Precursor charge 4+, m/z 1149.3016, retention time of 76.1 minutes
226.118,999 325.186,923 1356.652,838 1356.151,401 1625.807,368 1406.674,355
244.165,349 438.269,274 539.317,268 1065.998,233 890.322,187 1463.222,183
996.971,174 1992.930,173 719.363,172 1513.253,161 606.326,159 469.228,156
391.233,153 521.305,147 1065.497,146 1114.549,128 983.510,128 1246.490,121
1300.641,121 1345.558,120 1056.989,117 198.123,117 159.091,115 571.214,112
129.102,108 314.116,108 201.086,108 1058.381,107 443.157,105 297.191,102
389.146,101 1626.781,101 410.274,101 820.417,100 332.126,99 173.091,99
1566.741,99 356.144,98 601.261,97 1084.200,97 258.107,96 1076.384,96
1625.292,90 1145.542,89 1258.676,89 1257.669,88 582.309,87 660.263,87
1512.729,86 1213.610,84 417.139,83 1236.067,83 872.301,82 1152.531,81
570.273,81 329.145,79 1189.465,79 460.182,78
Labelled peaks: y2 at 244.165; y3 at 391.233; y5 at 606.326; y8 at 983.510; y9 at 1114.549; y10 at 1213.610; y11 at 1300.641; y12²⁺ at 719.363; y13 at 1566.741; y17 at 1992.930; y17²⁺ at 996.971; y18²⁺ at 1065.497; y23²⁺ at 1356.151; y24²⁺ at 1406.674; y25²⁺ at 1463.222; y26²⁺ at 1512.729; y28²⁺ at 1625.292; b2 at 201.086; b3 at 332.126; b4 at 460.182; b6 at 660.263; b8 at 890.322; b9 at 1076.384; b10 at 1189.465; b11 at 1246.490; b12 at 1345.558; y1-H2O at 129.102; y18-NH3²⁺ at 1056.989; b3-H2O at 314.116; b4-NH3 at 443.157; b5-H2O at 571.214; b8-H2O at 872.301; b9-H2O at 1058.381; a2 at 173.091; internal-PQ-CO at 198.123; internal-PQ at 226.118; internal-QQ(+0.98) at 258.107; internal-VPQ at 325.186; internal-QQ(+0.98)A at 329.145; internal-PEE at 356.144; internal-MQQ(+0.98) at 389.146; internal-DDW at 417.139; internal-PQVI at 438.269; internal-PEEI at 469.228; internal-PQVIT at 539.317; internal-PEEII at 582.309; Imm-W at 159.091; y18²⁺+i at 1065.998; y23²⁺+i at 1356.652
Candidate: EAMQQ(+0.98)ADDWLGVPQVITPEEIIHPDVDEHSVMTYLSQFPK - 0.60 or EAMQ(+0.98)QADDWLGVPQVITPEEIIHPDVDEHSVMTYLSQFPK - 0.35
The fragments leave the site open.

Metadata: This sample is of Homo sapiens origin. Sample details: clinical group: histologically normal; time: fetal; material: testis; extract: basic reversed-phase peptide fractionation; method: basic reversed-phase fractionation, LTQ Orbitrap Elite; fraction: 27. The digestion used trypsin. Fragmentation used: HCD.